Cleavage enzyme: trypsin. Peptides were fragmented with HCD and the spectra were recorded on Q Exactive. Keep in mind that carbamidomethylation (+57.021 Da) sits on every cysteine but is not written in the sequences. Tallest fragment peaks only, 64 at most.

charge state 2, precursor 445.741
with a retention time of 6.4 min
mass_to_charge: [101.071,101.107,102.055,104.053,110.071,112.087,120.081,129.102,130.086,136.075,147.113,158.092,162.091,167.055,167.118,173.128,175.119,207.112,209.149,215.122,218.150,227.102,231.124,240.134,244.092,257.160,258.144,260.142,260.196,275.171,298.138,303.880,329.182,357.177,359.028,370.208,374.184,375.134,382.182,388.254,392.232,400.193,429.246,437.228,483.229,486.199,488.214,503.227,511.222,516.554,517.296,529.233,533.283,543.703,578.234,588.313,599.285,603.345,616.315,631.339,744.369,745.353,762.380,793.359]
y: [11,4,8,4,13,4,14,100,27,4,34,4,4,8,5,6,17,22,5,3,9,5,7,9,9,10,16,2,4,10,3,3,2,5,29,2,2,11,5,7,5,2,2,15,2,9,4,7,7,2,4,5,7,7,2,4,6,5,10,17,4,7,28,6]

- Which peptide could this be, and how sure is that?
  1) KMNEIQK (very likely)
2) KMENIQK (long shot)

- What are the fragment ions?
  147.113 [y1], 275.171 [y2], 388.254 [y3], 517.296 [y4], 631.339 [y5], 762.380 [y6], 260.142 [b2], 374.184 [b3], 503.227 [b4], 616.315 [b5], 744.369 [b6], 129.102 [y1-H2O], 130.086 [y1-NH3], 257.160 [y2-H2O], 258.144 [y2-NH3], 745.353 [y6-NH3], 486.199 [b4-NH3], 599.285 [b5-NH3], 101.107 [a1], 588.313 [a5], 437.228 [precursor-NH3++], 357.177 [int. NEI], 375.134 [int. MNE], 488.214 [int. MNEI], 101.071 [Q immonium], 102.055 [E immonium], 104.053 [M immonium]